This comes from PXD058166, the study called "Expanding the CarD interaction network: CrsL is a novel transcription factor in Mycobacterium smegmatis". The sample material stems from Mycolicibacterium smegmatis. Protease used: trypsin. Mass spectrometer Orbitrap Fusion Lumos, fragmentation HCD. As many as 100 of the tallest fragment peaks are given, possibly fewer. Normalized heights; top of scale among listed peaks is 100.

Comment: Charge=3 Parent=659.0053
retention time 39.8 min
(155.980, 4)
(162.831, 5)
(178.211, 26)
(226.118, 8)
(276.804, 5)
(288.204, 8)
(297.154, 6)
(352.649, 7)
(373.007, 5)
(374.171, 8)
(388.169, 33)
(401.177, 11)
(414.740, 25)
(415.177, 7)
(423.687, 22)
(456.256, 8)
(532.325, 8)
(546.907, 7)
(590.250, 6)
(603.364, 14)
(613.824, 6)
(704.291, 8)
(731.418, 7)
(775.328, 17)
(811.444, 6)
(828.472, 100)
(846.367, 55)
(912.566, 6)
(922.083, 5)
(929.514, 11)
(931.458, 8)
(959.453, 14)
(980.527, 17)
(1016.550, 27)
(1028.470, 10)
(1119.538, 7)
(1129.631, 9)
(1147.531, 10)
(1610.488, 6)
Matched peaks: 288.204 is y2, 532.325 is y4, 603.364 is y5, 731.418 is y6, 828.472 is y7, 414.740 is y7++, 929.514 is y8, 1016.550 is y9, 1129.631 is y10, 590.250 is b4, 704.291 is b5, 352.649 is b5++, 775.328 is b6, 388.169 is b6++, 846.367 is b7, 423.687 is b7++, 959.453 is b8, 1147.531 is b10, 811.444 is y7-NH3, 456.256 is y8-H2O++, 415.177 is b7-NH3++, 1028.470 is b9-H2O, 931.458 is a8, 1119.538 is a10, 226.118 is int(PQ), 297.154 is int(PQA)
Top hit: C[Carbamidomethyl]RIC[Carbamidomethyl]NAALSTPQAIMLR
Confidence: 0.99
Chemical formula: C81H143N27O24S3
Calculated monoisotopic mass: 1973.9961 Da
Share of listed intensity explained: 80%
Backbone bonds with an ion: 11 of 16
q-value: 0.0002